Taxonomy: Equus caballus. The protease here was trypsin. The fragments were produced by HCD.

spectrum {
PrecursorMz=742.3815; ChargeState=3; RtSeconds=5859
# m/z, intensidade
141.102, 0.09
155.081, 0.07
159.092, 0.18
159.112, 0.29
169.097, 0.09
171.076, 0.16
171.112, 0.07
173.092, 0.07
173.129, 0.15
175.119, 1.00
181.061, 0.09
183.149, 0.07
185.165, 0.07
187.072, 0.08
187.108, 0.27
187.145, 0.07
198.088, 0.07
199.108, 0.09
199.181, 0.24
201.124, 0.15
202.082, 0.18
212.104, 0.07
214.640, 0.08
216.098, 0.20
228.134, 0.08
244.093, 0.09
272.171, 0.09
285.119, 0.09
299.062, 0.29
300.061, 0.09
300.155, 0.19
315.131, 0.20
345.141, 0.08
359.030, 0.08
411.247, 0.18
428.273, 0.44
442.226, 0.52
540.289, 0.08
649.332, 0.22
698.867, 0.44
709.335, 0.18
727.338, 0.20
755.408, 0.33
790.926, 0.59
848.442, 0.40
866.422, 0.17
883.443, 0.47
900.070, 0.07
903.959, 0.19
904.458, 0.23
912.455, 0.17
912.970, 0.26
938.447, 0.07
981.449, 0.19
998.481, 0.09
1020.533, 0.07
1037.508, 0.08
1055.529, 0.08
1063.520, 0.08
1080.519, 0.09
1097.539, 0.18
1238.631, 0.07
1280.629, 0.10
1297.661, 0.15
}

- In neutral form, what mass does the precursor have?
  With 1.00728 as the proton mass, (m/z − 1.00728) × 3 = 2224.123 Da.

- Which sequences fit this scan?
  VSNTQDALVSIVDYYEPRR
Match probability: 99%

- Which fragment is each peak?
  175.119,y1
428.273,y3
214.640,y3++
883.443,y6
442.226,y6++
998.481,y7
1097.539,y8
1297.661,y10
649.332,y10++
698.867,y11++
755.408,y12++
790.926,y13++
848.442,y14++
1063.520,y18++
187.108,b2
411.247,y3-NH3
540.289,y4-NH3
866.422,y6-NH3
981.449,y7-NH3
1080.519,y8-NH3
1280.629,y10-NH3
903.959,y15-NH3++
169.097,b2-H2O
159.112,a2
173.129,internal-SI-CO
187.072,internal-DA
198.088,internal-NT-H2O
201.124,internal-SI
202.082,internal-SN
216.098,internal-NT
244.093,internal-QD
300.155,internal-DAL
315.131,internal-QDA
345.141,internal-TQD
904.458,y15-NH3++ isotope

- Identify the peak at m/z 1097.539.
  The ion y8 accounts for m/z 1097.539: the last 8 residues (VDYYEPRR), charge 1+.

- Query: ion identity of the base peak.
  That's y1 at m/z 175.119, in other words the last residue (R), charge 1+.

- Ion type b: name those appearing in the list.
  b2.

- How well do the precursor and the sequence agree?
  The computed m/z is 742.3781; the error is therefore +4.6 ppm.